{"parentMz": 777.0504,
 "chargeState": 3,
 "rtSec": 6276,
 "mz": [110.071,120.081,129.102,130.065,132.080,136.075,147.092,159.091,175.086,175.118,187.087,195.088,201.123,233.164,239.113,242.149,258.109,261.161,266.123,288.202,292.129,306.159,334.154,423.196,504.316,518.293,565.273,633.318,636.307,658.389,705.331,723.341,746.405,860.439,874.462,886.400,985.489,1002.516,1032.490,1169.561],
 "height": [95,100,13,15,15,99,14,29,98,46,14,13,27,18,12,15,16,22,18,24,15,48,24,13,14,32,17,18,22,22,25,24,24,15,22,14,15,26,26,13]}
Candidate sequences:
#1 HQADIASYQEAIQQLDTELR (99%)
Calculated mass: 2328.1346 Da
Error: -2.2 ppm
Cleavages seen: 12 of 19
Protein: IF rod domain-containing protein (NEFH, A0ABI7ZCU4)
Location: 350-369
Precursor neutral mass: 2328.129 Da
Interpreted peaks: y1 (175.118), y2 (288.202), y4 (518.293), y5 (633.318), y6 (746.405), y7 (874.462), y8 (1002.516), b2 (266.123), b5 (565.273), b6 (636.307), b7 (723.341), b8 (886.400), y8-NH3 (985.489), b7-H2O (705.331), int. IQ (242.149), int. QE (258.109), int. YQ (292.129), imm H (110.071), imm Y (136.075)

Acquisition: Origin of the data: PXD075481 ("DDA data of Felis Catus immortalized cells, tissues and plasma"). Sampled organism(s): Felis catus. The sample: material: brain tissue; health: healthy. The protein sample was treated with trypsin for digestion. Peptides were fragmented with HCD and the spectra were recorded on Q Exactive HF.